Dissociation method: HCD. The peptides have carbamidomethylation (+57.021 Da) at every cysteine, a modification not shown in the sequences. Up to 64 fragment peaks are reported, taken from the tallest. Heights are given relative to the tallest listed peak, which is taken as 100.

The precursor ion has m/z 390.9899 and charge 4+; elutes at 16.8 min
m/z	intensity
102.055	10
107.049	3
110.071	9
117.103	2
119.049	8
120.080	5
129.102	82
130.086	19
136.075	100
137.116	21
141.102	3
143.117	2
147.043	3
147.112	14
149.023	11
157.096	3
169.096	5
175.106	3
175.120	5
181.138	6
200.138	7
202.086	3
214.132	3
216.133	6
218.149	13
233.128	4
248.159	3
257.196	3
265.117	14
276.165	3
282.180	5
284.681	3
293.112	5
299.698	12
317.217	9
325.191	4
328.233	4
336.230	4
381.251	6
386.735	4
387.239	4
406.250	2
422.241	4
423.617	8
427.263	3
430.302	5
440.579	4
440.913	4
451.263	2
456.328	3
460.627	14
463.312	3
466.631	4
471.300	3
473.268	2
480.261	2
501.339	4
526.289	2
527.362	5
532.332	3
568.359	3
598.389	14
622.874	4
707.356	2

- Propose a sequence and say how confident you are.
  YESKKAKKPALVAK (very high)

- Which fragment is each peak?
  102.055 -> imm(E), 129.102 -> y1-H2O, 130.086 -> y1-NH3, 136.075 -> imm(Y), 141.102 -> int(PA-CO), 147.112 -> y1, 169.096 -> int(PA), 200.138 -> y2-H2O, 216.133 -> int(SK), 218.149 -> y2, 257.196 -> int(KK), 265.117 -> a2, 282.180 -> int(PAL), 293.112 -> b2, 299.698 -> y6++, 317.217 -> y3, 328.233 -> int(KKA), 381.251 -> int(PALV), 386.735 -> prec-NH3++++, 423.617 -> y12+++, 430.302 -> y4, 456.328 -> int(KKAK), 463.312 -> y9++, 466.631 -> y13+++, 473.268 -> int(ESKK), 501.339 -> y5, 527.362 -> y10++, 598.389 -> y6, 622.874 -> b11++

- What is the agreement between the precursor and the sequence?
  Theory gives m/z 390.9923; the error is then -6.0 ppm.